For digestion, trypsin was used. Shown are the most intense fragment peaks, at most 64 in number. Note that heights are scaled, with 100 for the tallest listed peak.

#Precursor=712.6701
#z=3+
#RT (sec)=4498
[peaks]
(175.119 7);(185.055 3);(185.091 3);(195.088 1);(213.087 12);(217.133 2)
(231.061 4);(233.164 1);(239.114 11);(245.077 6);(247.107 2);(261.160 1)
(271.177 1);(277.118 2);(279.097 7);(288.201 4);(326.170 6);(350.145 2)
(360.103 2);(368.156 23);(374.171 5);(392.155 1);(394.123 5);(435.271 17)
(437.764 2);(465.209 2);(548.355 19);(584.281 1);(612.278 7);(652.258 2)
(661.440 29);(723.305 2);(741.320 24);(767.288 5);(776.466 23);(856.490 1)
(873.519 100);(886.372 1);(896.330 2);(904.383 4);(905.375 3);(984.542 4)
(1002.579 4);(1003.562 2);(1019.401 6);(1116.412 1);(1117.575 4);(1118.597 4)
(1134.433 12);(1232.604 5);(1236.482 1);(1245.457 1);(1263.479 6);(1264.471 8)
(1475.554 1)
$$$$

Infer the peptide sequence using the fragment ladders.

Precursor m/z 712.6701 at 3+ works out to 2134.988 Da neutral mass.

Here is the y series, read from the C-terminus and starting from water plus a proton (19.018):
y1 175.119: +156.101 = R
y2 288.201: +113.082 = L/I
y3 435.271: +147.070 = F
y4 548.355: +113.084 = L/I
y5 661.440: +113.085 = L/I
y6 776.466: +115.026 = D
y7 873.519: +97.053 = P
y? 1232.604: +359.085 = a gap (residues unknown)
Taking the last y ion from MH+ leaves 903.39 = a gap (residues unknown)

For the b series, read from the N-terminus and start from a proton (1.007):
b2 239.114: +238.107 = a gap that fits H + T (order open)
b3 368.156: +129.042 = E
b4 465.209: +97.053 = P
b5 612.278: +147.069 = F
b6 741.320: +129.042 = E
b7 904.383: +163.063 = Y
b8 1019.401: +115.018 = D
b9 1134.433: +115.032 = D
b10 1263.479: +129.046 = E
b12 1475.554: +212.075 = a gap that fits D + P (order open)

That gives {238.107}EPFEYDDEPDLLFLR; these steps do not settle the rest. L = Leu or Ile.

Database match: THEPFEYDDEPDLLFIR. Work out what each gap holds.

Gap 238.107 -> TH (238.107)
Calculated mass 2134.985 Da; observed 2134.988 Da.

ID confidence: 99%
Explained peaks:
y1+ 175.119
internal PD-CO 185.091
internal PD 213.087
internal DD 231.061
internal LF-CO 233.164
b2+ 239.114
internal DE 245.077
internal LF 261.160
y2-NH3+ 271.177
internal FE 277.118
internal YD 279.097
y2+ 288.201
internal PDL 326.170
b3-H2O+ 350.145
internal DDE 360.103
b3+ 368.156
internal EPF 374.171
internal YDD 394.123
y3+ 435.271
b4+ 465.209
y4+ 548.355
a5+ 584.281
b5+ 612.278
internal PFEYD 652.258
y5+ 661.440
b6-H2O+ 723.305
b6+ 741.320
internal PFEYDD 767.288
y6+ 776.466
y7-NH3+ 856.490
y7+ 873.519
b7-H2O+ 886.372
b7+ 904.383
y8-H2O+ 984.542
b8+ 1019.401
b9+ 1134.433
y10+ 1232.604
b10-H2O+ 1245.457
b10+ 1263.479
b10+ isotope 1264.471
b12+ 1475.554